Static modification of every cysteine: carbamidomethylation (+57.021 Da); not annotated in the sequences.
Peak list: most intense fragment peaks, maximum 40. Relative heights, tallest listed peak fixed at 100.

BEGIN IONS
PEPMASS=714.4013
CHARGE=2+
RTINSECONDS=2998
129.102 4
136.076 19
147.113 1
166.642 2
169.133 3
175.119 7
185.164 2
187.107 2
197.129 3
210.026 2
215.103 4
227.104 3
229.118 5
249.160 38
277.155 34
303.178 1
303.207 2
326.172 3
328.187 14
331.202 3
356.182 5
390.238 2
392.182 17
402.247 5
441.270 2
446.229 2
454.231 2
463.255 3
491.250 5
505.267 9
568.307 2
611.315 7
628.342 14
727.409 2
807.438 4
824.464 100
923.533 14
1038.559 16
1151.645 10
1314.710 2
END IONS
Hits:
  IYIDVPVPEVQR: very strong, 99%
Share of listed intensity explained: 92%; Bond coverage: 10 of 11
Fragment matches: 136.076: imm Y, 169.133: internal VP-CO, 175.119: y(1)+, 187.107: internal DV-CO, 197.129: internal VP, 215.103: internal DV, 227.104: internal PE, 229.118: internal ID, 249.160: a(2)+, 277.155: b(2)+, 303.178: y(2)+, 326.172: internal VPE, 328.187: internal IDV, 390.238: b(3)+, 392.182: internal YID, 402.247: y(3)+, 454.231: internal PEVQ, 491.250: internal YIDV, 505.267: b(4)+, 611.315: y(5)-NH3+, 628.342: y(5)+, 727.409: y(6)+, 807.438: y(7)-NH3+, 824.464: y(7)+, 923.533: y(8)+, 1038.559: y(9)+, 1151.645: y(10)+, 1314.710: y(11)+

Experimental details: The sample was obtained from Homo sapiens. Recorded for this sample: clinical group: histologically normal; time: adult; material: heart; extract: SDS-PAGE gel protein fractionation; method: gel fractionation, LTQ Orbitrap Velos; fraction: 10. Frag. method: HCD.